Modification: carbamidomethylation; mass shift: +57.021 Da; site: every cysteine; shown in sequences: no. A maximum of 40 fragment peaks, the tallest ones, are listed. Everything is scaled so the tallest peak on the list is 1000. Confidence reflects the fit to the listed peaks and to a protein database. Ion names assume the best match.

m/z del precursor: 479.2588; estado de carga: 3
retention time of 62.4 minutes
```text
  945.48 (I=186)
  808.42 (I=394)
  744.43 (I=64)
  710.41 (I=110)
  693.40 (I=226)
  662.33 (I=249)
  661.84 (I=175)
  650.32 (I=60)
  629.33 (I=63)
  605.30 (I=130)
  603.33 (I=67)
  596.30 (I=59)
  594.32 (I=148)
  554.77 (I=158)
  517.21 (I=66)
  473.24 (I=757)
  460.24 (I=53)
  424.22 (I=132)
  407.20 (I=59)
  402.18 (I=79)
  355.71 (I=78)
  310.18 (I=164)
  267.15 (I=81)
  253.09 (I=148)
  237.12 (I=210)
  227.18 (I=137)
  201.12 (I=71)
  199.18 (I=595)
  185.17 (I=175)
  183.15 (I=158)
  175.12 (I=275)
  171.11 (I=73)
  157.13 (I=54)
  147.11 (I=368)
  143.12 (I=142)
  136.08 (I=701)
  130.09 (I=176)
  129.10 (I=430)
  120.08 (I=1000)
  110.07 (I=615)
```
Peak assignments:
| m/z | ion |
|---|---|
| 473.24 | y8 2+ |
| 136.08 | Imm-Y |
| 110.07 | Imm-H |
| 199.18 | a2 |
| 129.10 | y1-H2O |
| 808.42 | y7 |
| 147.11 | y1 |
| 693.40 | y6 |
| 945.48 | y8 |
| 130.09 | y1-NH3 |
| 661.84 | y11 2+ |
| 310.18 | y2 |
| 554.77 | y9 2+ |
| 253.09 | HD internal |
| 594.32 | y5 |
| 143.12 | GL-CO internal |
| 227.18 | b2 |
| 424.22 | y3 |
| 605.30 | y10 2+ |
| 402.18 | TYH internal |
| 171.11 | GL internal |
| 517.21 | TYHD internal |
| 407.20 | y3-NH3 |
| 596.30 | y10-H2O 2+ |
What it could be:
1) ILTYHDVGLNYK - near certain, 99%
Mods: none
Formula: C67H102N16O19
Theoretical neutral mass: 1434.7507 Da
Explained intensity: 69%
Protein: Protein NDRG2 (NDRG2, Q9UN36)
Protein's organism: Homo sapiens
Precursor neutral mass: 1434.755 Da

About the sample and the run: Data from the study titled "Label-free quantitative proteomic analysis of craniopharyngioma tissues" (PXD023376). Source organism: Homo sapiens. Proteins were proteolysed with trypsin. Which instrument and fragmentation? Q Exactive Plus and HCD.